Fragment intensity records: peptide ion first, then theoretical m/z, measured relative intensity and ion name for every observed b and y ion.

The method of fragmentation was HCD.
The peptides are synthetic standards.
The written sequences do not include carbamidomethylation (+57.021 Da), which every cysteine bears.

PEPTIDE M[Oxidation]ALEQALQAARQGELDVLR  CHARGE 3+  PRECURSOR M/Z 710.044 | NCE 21
175.119 : 0.02 y1
219.080 : 0.44 b2
288.203 : 0.01 y2
332.164 : 0.37 b3
387.271 : 0.04 y3
461.206 : 0.18 b4
502.298 : 0.03 y4
543.307 : 0.14 y9 2+
578.825 : 0.12 y10 2+
589.265 : 0.05 b5
600.314 : 0.07 b11 2+
614.344 : 0.19 y11 2+
615.382 : 0.08 y5
660.302 : 0.08 b6
664.343 : 0.08 b12 2+
678.373 : 0.26 y12 2+
692.854 : 0.04 b13 2+
734.915 : 0.27 y13 2+
744.425 : 0.03 y6
757.375 : 0.07 b14 2+
770.434 : 0.35 y14 2+
773.386 : 0.05 b7
801.446 : 0.05 y7
834.463 : 0.57 y15 2+
871.431 : 0.02 b16 2+
898.984 : 1.00 y16 2+
901.445 : 0.04 b8
920.965 : 0.02 b17 2+
929.505 : 0.04 y8
955.526 : 0.73 y17 2+
972.482 : 0.03 b9
991.045 : 0.10 y18 2+
1043.519 : 0.02 b10

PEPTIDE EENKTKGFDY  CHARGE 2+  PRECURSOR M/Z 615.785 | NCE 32
182.081 : 0.96 y1
259.092 : 0.35 b2
297.108 : 1.00 y2
373.135 : 0.09 b3
429.721 : 0.09 y7 2+
444.177 : 0.04 y3
486.743 : 0.43 y8 2+
501.230 : 0.17 b4
525.249 : 0.91 b9 2+
551.264 : 0.13 y9 2+
602.278 : 0.13 b5
629.293 : 0.48 y5
730.341 : 0.96 y6
787.394 : 0.13 b7
858.436 : 0.48 y7
934.463 : 0.13 b8
972.479 : 0.43 y8
1049.490 : 0.13 b9

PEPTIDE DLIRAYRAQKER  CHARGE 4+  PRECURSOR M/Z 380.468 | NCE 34
175.119 : 0.07 y1
229.118 : 0.02 b2
304.162 : 0.04 y2
393.223 : 0.14 y9 3+
394.230 : 0.02 y6 2+
430.918 : 1.00 y10 3+
432.257 : 0.03 y3
468.613 : 0.19 y11 3+
475.762 : 0.02 y7 2+
511.281 : 0.11 y8 2+
560.315 : 0.02 y4
631.352 : 0.01 y5

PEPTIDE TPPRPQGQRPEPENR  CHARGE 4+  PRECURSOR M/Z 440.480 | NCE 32
175.119 : 0.02 y1
199.108 : 0.03 b2
289.162 : 0.05 y2
488.587 : 0.02 y12 3+
515.257 : 0.11 y4
520.938 : 1.00 y13 3+
541.771 : 0.02 y9 2+
553.289 : 0.23 y14 3+
654.326 : 0.10 y11 2+
741.353 : 0.04 y6

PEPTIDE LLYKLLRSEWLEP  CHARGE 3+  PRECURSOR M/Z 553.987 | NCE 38
116.071 : 0.07 y1
227.175 : 0.76 b2
390.239 : 0.09 b3
518.334 : 0.40 b4
631.418 : 0.40 b5
635.861 : 0.20 y10 2+
717.393 : 0.07 y11 2+
744.502 : 0.13 b6
916.452 : 1.00 y7
1029.536 : 0.82 y8
1142.620 : 0.93 y9
1270.715 : 0.09 y10

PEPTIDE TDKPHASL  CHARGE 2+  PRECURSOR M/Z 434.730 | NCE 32
110.071 : 0.18 imm H
132.102 : 0.45 y1
217.082 : 0.61 b2
219.134 : 0.91 y2
290.148 : 0.32 b5 2+
325.666 : 0.38 b6 2+
326.692 : 0.09 y6 2+
369.182 : 0.36 b7 2+
384.206 : 0.19 y7 2+
427.230 : 0.40 y4
524.283 : 1.00 y5
579.289 : 0.37 b5
650.326 : 0.21 b6
652.378 : 0.57 y6
737.358 : 0.12 b7
767.405 : 0.42 y7

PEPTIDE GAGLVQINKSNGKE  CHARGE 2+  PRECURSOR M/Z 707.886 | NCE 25
129.066 : 0.04 b2
148.060 : 0.18 y1
186.087 : 0.16 b3
276.155 : 0.20 y2
299.171 : 0.87 b4
333.177 : 0.17 y3
398.240 : 0.61 b5
447.220 : 0.08 y4
509.270 : 0.27 y9 2+
526.298 : 0.27 b6
534.252 : 0.27 y5
558.804 : 0.52 y10 2+
615.346 : 0.16 y11 2+
634.359 : 0.80 b13 2+
639.382 : 0.27 b7
643.857 : 0.61 y12 2+
662.347 : 0.21 y6
776.390 : 0.56 y7
881.520 : 0.08 b9
889.474 : 0.51 y8
968.552 : 0.09 b10
1017.532 : 1.00 y9
1082.595 : 0.17 b11
1116.601 : 0.49 y10
1139.617 : 0.17 b12

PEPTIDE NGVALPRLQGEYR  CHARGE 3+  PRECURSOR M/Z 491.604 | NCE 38
136.074 : 0.62 imm Y
172.072 : 0.37 b2
175.119 : 0.28 y1
271.140 : 0.19 b3
338.182 : 0.49 y2
461.249 : 0.02 y7 2+
509.775 : 0.65 y8 2+
566.317 : 0.24 y9 2+
601.836 : 1.00 y10 2+
651.370 : 0.16 y11 2+
652.305 : 0.05 y5
679.881 : 0.12 y12 2+
765.389 : 0.13 y6

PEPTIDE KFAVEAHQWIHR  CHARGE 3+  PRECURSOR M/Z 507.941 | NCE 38
175.119 : 0.97 y1
213.135 : 0.01 y3 2+
276.171 : 0.06 b2
312.178 : 0.44 y2
347.208 : 0.03 b3
370.204 : 0.01 y5 2+
392.211 : 0.06 b7 2+
425.262 : 0.44 y3
438.733 : 0.34 y6 2+
446.276 : 0.03 b4
456.240 : 0.04 b8 2+
474.252 : 0.21 y7 2+
538.773 : 0.16 y8 2+
575.319 : 0.03 b5
588.307 : 0.21 y9 2+
611.341 : 1.00 y4
623.826 : 0.21 y10 2+
646.356 : 0.09 b6
674.352 : 0.16 b11 2+
697.360 : 0.16 y11 2+
739.400 : 0.96 y5
876.459 : 0.51 y6
947.496 : 0.40 y7
1076.538 : 0.34 y8
1175.607 : 0.12 y9
1246.644 : 0.01 y10

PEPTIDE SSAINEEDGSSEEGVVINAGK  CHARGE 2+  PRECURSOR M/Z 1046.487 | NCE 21
204.134 : 0.34 y2
275.171 : 0.18 y3
359.193 : 0.35 b4
389.214 : 1.00 y4
473.235 : 0.26 b5
502.298 : 0.82 y5
601.367 : 0.88 y6
700.435 : 0.20 y7
731.321 : 0.36 b7
757.457 : 0.29 y8
846.348 : 0.26 b8
867.395 : 0.41 y17 2+
886.499 : 0.17 y9
1102.574 : 0.35 y11
1246.627 : 0.25 y13
1335.518 : 0.30 b13
1361.654 : 0.92 y14
1490.697 : 0.37 y15
1590.677 : 0.31 b16
1703.761 : 0.41 b17
1733.782 : 0.39 y17
1817.804 : 0.18 b18

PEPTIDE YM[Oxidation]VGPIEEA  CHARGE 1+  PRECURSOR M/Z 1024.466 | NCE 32
311.106 : 1.00 b2
348.140 : 0.19 y3
410.174 : 0.27 b3
461.224 : 0.02 y4
467.196 : 0.27 b4
558.277 : 0.65 y5
564.249 : 0.06 b5
615.298 : 0.35 y6
677.333 : 0.10 b6
714.367 : 0.22 y7
806.375 : 0.05 b7

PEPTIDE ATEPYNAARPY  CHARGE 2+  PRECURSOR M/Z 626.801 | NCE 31
173.092 : 0.11 b2
279.134 : 0.23 y2
302.135 : 0.03 b3
427.711 : 0.02 y7 2+
435.235 : 0.09 y3
476.238 : 0.88 y8 2+
506.272 : 0.23 y4
540.759 : 0.03 y9 2+
562.251 : 0.02 b5
577.309 : 0.20 y5
691.352 : 0.37 y6
854.416 : 0.19 y7
951.468 : 1.00 y8
974.469 : 0.07 b9
1080.511 : 0.11 y9

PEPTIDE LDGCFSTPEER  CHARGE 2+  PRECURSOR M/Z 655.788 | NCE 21
175.119 : 0.08 y1
229.118 : 0.21 b2
286.140 : 0.08 b3
304.162 : 0.08 y2
446.170 : 0.34 b4
513.221 : 0.11 y8 2+
530.257 : 1.00 y4
541.732 : 0.26 y9 2+
593.239 : 0.18 b5
599.246 : 0.08 y10 2+
631.305 : 0.45 y5
680.271 : 0.11 b6
718.337 : 0.92 y6
781.319 : 0.18 b7
865.405 : 0.74 y7
1007.414 : 0.03 b9
1025.436 : 0.05 y8
1082.457 : 0.32 y9
1136.456 : 0.05 b10
1197.484 : 0.08 y10

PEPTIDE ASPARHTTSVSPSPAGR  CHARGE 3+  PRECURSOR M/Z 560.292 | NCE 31
159.076 : 0.11 b2
175.119 : 0.02 y1
200.619 : 0.04 y4 2+
244.135 : 0.02 y5 2+
292.661 : 0.24 y6 2+
303.178 : 0.01 y3
310.667 : 0.03 b6 2+
327.166 : 0.02 b4
336.177 : 0.10 y7 2+
361.191 : 0.05 b7 2+
400.230 : 0.25 y4
455.230 : 0.17 b9 2+
483.267 : 0.03 b5
487.262 : 0.19 y5
504.765 : 0.08 b10 2+
530.275 : 0.06 y11 2+
548.281 : 0.18 b11 2+
584.315 : 1.00 y6
596.807 : 0.02 b12 2+
620.326 : 0.05 b6
640.323 : 0.01 b13 2+
671.347 : 0.60 y7
676.855 : 0.02 y13 2+
712.374 : 0.05 y14 2+
721.374 : 0.03 b7
752.879 : 0.02 b16 2+
760.900 : 0.61 y15 2+
770.416 : 0.11 y8
804.416 : 0.04 y16 2+
822.422 : 0.03 b8
857.448 : 0.18 y9
909.454 : 0.04 b9
958.495 : 0.06 y10
1008.522 : 0.07 b10
1059.543 : 0.01 y11
1095.554 : 0.06 b11